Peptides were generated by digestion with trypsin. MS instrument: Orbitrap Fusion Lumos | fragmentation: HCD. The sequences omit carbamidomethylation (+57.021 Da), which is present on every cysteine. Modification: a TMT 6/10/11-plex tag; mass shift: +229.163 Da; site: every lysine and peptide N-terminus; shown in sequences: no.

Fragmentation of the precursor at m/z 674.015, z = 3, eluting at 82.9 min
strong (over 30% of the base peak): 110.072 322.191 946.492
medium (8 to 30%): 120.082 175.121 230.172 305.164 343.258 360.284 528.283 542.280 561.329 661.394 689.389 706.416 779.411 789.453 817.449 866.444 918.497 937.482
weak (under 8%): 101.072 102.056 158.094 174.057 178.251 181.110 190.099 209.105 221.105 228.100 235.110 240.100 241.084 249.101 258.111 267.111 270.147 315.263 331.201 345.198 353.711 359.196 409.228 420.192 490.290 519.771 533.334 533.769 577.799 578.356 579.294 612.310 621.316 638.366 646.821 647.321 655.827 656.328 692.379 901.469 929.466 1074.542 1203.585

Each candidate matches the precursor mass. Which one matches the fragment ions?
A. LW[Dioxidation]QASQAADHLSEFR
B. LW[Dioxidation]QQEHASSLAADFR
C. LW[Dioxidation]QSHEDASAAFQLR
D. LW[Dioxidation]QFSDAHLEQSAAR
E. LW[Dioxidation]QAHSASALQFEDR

B = LW[Dioxidation]QQEHASSLAADFR. Looking at matched b and y ions, we get 5 for A, 17 for B, 4 for C, 4 for D and 5 for E.

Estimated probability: 90%
Marked peaks: imm Q at 101.072, imm E at 102.056, imm H at 110.072, imm F at 120.082, y1-NH3 at 158.094, y1 at 175.121, internal-HA-CO at 181.110, internal-HA at 209.105, cleaved tag at 230.172, internal-QE-H2O at 240.100, internal-EH-H2O at 249.101, internal-QE at 258.111, internal-EH at 267.111, y2-NH3 at 305.164, a1 at 315.263, y2 at 322.191, b1 at 343.258, internal-ASSL at 359.196, y3-NH3 at 420.192, a2 at 533.334, b6-NH3 2+ at 533.769, b6 2+ at 542.280, b2 at 561.329, b7 2+ at 577.799, y5 at 579.294, b8-H2O 2+ at 612.310, b8 2+ at 621.316, b9-H2O 2+ at 655.827, b9-H2O 2+ M+1 at 656.328, a3 at 661.394, b3 at 689.389, y6 at 692.379, y7 at 779.411, a4 at 789.453, b4 at 817.449, y8 at 866.444, a5 at 918.497, b5-NH3 at 929.466, y9 at 937.482, b5 at 946.492, y10 at 1074.542, y11 at 1203.585